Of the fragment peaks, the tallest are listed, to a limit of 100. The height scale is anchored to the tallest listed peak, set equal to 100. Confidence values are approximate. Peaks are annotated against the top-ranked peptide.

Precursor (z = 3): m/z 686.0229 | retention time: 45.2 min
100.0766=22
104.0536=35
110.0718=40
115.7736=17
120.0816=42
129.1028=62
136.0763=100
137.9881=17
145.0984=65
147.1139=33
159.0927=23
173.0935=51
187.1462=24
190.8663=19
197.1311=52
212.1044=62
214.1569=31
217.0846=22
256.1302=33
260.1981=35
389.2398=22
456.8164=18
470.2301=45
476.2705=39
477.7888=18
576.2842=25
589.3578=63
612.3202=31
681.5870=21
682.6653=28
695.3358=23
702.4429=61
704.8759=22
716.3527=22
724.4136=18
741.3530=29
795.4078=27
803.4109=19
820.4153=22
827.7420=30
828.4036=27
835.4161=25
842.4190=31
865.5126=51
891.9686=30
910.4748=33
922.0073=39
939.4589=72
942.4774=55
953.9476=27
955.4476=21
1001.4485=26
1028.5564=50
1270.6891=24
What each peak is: y1 (147.1139); y2 (260.1981); y3 (389.2398); y4 (476.2705); y5 (589.3578); y6 (702.4429); y7 (865.5126); y8 (1028.5564); y10 (1270.6891); y13^2 (835.4161); y14^2 (891.9686); y15^2 (942.4774); b2 (173.0935); b16^2 (955.4476); y1-H2O (129.1028); y13-CH4SO^2 (803.4109); b3-H2O (256.1302); a2 (145.0984); internal-SE (217.0846); imm(M) (104.0536); imm(H) (110.0718); imm(Y) (136.0763)
Possible peptides:
1. ATTLDM(ox)HELYYLLSEIK | very strong, 99%
Precursor mass error: +11.4 ppm
Share of listed intensity explained: 50%
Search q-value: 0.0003
Protein: CBS domain-containing protein (C3Y92_01935, A0A4P6HHV2)
Location: 61-77
Residues the ladder does not order: A1-T2, D5-H7, E8-L9

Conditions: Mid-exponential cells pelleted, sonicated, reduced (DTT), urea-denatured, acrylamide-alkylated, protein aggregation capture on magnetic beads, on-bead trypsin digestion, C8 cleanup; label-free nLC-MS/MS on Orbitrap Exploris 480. The sample: material: cells; genotype: wild type; treatment: electron donor: methanol; dose: 20 mM; medium: sulfate basal medium with cobalt and vitamin B12; time: mid-exponential phase. Digestion enzyme: trypsin. Instrument and fragmentation method: Orbitrap Exploris 480, HCD.